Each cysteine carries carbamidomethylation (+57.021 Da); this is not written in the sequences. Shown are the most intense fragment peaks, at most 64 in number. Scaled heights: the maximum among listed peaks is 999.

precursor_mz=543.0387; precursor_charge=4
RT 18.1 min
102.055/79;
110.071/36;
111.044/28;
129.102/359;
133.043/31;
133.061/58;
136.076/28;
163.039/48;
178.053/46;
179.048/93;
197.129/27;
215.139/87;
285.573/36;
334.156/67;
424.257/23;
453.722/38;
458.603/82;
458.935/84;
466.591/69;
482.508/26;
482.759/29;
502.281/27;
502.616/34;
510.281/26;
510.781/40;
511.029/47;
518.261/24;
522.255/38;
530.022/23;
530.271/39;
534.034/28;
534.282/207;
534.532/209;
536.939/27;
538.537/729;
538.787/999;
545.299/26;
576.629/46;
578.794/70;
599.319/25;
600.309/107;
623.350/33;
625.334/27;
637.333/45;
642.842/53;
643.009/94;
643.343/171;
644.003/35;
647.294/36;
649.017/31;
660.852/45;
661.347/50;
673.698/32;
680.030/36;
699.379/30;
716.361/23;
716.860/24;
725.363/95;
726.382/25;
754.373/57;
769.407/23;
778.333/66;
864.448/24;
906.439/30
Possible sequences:
* ELKASGGEIKIHKMEQKEN [99%]
Chemical formula: C92H157N27O31S; Calculated mass: 2168.1260 Da; Bonds covered: 14 of 18; Species: Homo sapiens; Neutral mass: 2168.126 Da
What each peak is: 538.79 (p-NH3(4+)), 538.54 (p-H2O(4+)), 643.34 (b7), 600.31 (y16(3+)), 643.01 (y17(3+)), 215.14 (a2), 102.06 (a1), 578.79 (y9(2+)), 466.59 (y11(3+)), 778.33 (y6), 133.06 (y1), 754.37 (b8-H2O), 642.84 (y10(2+)), 511.03 (y18(4+) iso1), 576.63 (y15(3+)), 510.78 (y18(4+)), 522.26 (y8(2+)), 453.72 (y7(2+)), 110.07 (imm. H), 647.29 (y5), 623.35 (b12-H2O(2+)), 699.38 (y11(2+)), 906.44 (y7), 482.76 (y17(4+) iso1), 625.33 (b7-H2O), 482.51 (y17(4+)), 518.26 (y4), 864.45 (y15(2+)), 424.26 (b4-H2O)

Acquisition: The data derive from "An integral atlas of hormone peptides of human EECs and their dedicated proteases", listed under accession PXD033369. Sample species: Homo sapiens. Measurement was carried out with no protease digestion. Instrument | Orbitrap Exploris 480.